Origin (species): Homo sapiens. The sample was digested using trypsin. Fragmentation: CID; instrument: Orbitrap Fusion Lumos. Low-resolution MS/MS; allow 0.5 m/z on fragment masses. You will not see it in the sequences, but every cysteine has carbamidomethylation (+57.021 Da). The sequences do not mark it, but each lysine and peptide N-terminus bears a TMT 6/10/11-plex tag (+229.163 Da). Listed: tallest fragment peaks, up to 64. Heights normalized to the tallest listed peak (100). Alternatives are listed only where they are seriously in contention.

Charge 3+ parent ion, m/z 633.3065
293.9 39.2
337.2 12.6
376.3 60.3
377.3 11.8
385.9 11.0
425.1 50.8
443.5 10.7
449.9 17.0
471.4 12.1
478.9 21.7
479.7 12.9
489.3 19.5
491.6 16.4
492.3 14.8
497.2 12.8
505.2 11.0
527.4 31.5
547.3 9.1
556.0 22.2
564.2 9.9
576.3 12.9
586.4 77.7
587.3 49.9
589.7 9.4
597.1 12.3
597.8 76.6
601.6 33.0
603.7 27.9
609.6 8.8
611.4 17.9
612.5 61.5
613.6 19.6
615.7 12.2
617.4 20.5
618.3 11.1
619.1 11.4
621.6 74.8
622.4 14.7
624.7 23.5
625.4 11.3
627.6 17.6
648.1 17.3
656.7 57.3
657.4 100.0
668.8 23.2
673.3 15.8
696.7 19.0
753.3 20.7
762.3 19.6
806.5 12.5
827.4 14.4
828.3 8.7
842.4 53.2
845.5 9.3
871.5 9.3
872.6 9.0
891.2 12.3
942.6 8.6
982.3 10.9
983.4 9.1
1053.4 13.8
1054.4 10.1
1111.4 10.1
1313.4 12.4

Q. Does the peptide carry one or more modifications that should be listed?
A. No.

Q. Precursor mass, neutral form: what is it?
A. Applying (m/z − 1.00728) × 3 yields 1896.898 Da.

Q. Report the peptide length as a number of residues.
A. 13 amino acid residues.

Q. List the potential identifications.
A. {"TECCSDAGDSPLK": "very strong, 99%"}

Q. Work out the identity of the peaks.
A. 376.3 (y1), 489.3 (y2), 586.4 (y3), 293.9 (y3++), 673.3 (y4), 337.2 (y4++), 845.5 (y6), 982.3 (b6), 491.6 (b6++), 1053.4 (b7), 527.4 (b7++), 556.0 (b8++), 656.7 (b10++), 471.4 (y2-H2O), 762.3 (b4-H2O or b12++), 627.6 (precursor-H2O+++), 377.3 (y1 iso1), 1054.4 (b7 iso1)